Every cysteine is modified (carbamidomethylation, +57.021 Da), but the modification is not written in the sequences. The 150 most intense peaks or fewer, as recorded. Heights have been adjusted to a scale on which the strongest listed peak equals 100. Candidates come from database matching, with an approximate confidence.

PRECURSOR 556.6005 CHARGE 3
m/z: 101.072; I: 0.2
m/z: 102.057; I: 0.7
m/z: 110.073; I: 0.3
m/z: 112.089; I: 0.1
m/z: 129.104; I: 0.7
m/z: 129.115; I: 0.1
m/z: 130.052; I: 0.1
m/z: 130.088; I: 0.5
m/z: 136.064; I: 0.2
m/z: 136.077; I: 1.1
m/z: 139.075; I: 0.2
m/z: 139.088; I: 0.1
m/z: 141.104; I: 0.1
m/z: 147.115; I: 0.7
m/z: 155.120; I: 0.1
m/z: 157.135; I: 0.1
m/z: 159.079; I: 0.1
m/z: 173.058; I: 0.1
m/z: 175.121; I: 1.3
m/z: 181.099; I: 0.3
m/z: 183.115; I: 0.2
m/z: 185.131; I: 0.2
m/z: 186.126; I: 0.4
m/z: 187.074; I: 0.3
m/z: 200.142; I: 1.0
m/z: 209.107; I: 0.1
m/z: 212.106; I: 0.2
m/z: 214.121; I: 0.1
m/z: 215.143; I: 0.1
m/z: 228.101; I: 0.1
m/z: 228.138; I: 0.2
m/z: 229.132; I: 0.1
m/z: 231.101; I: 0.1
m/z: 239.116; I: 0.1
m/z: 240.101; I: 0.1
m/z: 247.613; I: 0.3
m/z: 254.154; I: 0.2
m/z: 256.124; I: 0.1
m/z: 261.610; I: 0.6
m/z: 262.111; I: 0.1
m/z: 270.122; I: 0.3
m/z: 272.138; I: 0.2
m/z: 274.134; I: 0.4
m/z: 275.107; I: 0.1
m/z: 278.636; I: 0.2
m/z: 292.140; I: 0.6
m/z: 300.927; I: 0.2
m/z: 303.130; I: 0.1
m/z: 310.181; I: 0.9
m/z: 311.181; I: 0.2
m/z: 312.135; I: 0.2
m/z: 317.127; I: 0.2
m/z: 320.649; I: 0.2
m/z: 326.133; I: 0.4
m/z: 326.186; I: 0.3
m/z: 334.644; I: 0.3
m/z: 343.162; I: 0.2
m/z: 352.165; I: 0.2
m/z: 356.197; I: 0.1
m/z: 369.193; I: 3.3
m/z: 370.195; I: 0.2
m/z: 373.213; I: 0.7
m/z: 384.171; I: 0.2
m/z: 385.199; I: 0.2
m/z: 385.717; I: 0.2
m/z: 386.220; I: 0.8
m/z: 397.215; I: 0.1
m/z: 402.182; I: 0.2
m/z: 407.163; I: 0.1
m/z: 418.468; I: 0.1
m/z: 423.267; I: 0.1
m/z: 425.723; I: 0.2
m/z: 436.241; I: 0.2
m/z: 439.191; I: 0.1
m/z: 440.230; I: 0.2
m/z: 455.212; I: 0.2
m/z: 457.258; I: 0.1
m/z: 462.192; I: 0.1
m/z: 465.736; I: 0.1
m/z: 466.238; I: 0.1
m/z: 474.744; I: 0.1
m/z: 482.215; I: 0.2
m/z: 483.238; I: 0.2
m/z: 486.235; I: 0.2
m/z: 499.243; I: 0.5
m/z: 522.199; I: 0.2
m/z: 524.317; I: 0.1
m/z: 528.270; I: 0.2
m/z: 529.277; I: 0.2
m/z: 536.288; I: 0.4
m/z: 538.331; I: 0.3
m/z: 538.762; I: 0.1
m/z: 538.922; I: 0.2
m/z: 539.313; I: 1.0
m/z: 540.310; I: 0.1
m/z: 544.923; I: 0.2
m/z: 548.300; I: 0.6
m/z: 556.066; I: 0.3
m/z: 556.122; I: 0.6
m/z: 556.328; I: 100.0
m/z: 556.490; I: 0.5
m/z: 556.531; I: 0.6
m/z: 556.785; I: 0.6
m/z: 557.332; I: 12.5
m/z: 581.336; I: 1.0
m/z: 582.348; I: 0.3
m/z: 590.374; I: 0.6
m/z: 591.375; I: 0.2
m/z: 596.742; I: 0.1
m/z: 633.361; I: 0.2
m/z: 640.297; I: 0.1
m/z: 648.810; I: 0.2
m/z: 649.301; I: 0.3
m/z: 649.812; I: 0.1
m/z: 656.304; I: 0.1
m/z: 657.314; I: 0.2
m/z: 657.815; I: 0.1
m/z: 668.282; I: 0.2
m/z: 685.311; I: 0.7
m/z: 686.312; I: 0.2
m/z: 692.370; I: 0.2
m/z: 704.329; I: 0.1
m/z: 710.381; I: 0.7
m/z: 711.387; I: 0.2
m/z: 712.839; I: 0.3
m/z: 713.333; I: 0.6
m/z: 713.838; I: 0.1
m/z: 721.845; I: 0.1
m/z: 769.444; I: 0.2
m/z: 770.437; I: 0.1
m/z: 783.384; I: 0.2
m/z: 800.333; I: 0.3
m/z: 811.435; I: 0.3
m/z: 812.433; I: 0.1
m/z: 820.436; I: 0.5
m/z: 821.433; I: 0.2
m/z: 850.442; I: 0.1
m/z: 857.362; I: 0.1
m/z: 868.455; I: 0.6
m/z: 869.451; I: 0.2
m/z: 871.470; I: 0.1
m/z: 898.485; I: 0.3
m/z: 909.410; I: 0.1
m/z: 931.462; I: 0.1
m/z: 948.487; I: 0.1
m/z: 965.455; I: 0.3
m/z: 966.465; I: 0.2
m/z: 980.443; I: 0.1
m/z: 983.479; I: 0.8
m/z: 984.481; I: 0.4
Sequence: GRGNNGEDGTEGTIYK
Posterior probability: 99%
Alternatives: -
PTMs: none
Elemental formula: C67H106N22O28
Precursor error: +15.0 ppm
Share of listed intensity explained: 9%
Protein match: Lipid II isoglutaminyl synthase (glutamine-hydrolyzing) subunit GatD (gatD, A0A2X0RZ09)
Residues: 170-185
Precursor neutral mass: 1666.780 Da
Residues the ladder does not order: G1-N4
Peak annotations: 102.057 -> E immonium, 112.089 -> R-NH3 immonium, 129.104 -> y1-H2O, 129.115 -> R immonium, 130.088 -> y1-NH3, 136.077 -> Y immonium, 147.115 -> y1, 270.122 -> b6-NH3^2, 278.636 -> b6^2, 310.181 -> y2, 334.644 -> b7-NH3^2, 343.162 -> b7^2, 385.199 -> b4, 397.215 -> y7-H2O^2, 423.267 -> y3, 425.723 -> y8-H2O^2, 482.215 -> b5-NH3, 483.238 -> y9-H2O^2, 499.243 -> b5, 524.317 -> y4, 581.336 -> y5, 657.314 -> a7, 668.282 -> b7-NH3, 685.311 -> b7, 686.312 -> b7 13C, 692.370 -> y6-H2O, 710.381 -> y6, 711.387 -> y6 13C, 800.333 -> b8, 811.435 -> y7, 812.433 -> y7 13C, 850.442 -> y8-H2O, 857.362 -> b9, 868.455 -> y8, 983.479 -> y9, 984.481 -> y9 13C

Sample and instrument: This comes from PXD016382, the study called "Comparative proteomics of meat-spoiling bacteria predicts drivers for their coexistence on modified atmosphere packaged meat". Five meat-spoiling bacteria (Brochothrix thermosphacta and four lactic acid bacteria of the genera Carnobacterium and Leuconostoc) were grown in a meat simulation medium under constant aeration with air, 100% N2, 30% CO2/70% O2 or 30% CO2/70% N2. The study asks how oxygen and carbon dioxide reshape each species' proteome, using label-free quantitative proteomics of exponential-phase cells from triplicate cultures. Sample conditions: material: bacterial cells; medium: meat simulation medium; time: exponential growth phase. Proteins were cut into peptides with trypsin. Instrument: Q Exactive HF-X; fragmentation: HCD.